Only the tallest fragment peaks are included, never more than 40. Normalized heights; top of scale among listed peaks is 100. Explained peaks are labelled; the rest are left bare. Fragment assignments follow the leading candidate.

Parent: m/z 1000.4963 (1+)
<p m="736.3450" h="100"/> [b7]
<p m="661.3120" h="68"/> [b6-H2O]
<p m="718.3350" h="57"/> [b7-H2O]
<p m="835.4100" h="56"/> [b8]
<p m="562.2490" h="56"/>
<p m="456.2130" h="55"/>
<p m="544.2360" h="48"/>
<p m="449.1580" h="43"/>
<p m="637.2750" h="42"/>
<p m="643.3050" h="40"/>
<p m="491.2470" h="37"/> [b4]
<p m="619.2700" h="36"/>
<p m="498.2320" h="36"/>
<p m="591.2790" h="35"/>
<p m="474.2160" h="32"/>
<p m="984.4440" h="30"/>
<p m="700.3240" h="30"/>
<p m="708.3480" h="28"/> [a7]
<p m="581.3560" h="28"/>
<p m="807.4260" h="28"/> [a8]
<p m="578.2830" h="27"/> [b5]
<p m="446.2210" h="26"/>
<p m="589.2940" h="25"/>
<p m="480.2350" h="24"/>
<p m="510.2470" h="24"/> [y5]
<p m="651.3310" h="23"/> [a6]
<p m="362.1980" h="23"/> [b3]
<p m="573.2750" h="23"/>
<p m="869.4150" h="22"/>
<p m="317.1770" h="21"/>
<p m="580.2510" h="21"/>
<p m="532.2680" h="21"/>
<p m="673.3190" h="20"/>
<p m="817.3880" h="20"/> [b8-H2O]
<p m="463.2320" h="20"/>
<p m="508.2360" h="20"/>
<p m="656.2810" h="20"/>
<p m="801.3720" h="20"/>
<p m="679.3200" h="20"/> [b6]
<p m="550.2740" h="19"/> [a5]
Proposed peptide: YVVESTGVF
Reliability: 0.99
Mods: none
Calculated mass: 999.4913 Da
Precursor mass error: -2.3 ppm
Share of listed intensity explained: 40%
Bonds covered: 6 of 8
Protein match: Glyceraldehyde-3-phosphate dehydrogenase (GAPDH, P04406)
Location: 94-102
Species: Homo sapiens
Observed mass: 999.489 Da
Stretches of unproven order: Y1-V3

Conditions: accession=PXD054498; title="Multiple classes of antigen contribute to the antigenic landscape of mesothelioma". Species of origin: Homo sapiens. Experimental condition: material: pleural effusion cells; clinical group: epithelioid malignant pleural mesothelioma; extract: HLA class I peptides (W6/32 immunoprecipitation). The peptides went into the measurement without being digested by a protease. The measurements were made on Bruker Daltonics timsTOF series.